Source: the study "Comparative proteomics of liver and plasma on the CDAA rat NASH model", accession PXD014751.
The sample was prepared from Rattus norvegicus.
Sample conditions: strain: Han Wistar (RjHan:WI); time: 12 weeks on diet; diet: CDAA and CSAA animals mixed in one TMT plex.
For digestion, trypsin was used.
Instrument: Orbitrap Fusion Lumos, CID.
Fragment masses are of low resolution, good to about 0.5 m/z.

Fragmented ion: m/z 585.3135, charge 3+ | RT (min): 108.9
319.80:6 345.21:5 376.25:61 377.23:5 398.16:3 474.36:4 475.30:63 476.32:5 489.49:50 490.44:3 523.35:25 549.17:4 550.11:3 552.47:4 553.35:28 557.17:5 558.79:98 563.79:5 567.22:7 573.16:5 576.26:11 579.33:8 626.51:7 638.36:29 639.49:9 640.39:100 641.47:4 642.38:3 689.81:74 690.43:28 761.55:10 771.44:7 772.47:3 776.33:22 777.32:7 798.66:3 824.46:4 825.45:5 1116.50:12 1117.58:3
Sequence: (tmt)-QNGIEC(cam)GGAYVK(tmt)
Match confidence: confident, 99%
Other possibilities: nothing close
Calculated mass: 1752.9234 Da; Precursor mass error: -2.7 ppm; Source protein: Calnexin (Canx, P35565); Protein positions: 156-167; Neutral mass: 1752.919 Da; Peptide ends: one end was not made by the enzyme; Order not shown by the fragments: Q1-E5, C6-G8
Assignments: 640.39 b10^2+; 558.79 b9^2+; 689.81 b11^2+; 475.30 y2; 376.25 y1; 638.36 y3; 523.35 b8^2+; 1116.50 b9; 639.49 y3 isotope; 579.33 prec-18^3+; 771.44 b5; 319.80 y3^2+; 377.23 y1 isotope; 476.32 y2 isotope; 772.47 b5 isotope; 1117.58 b9 isotope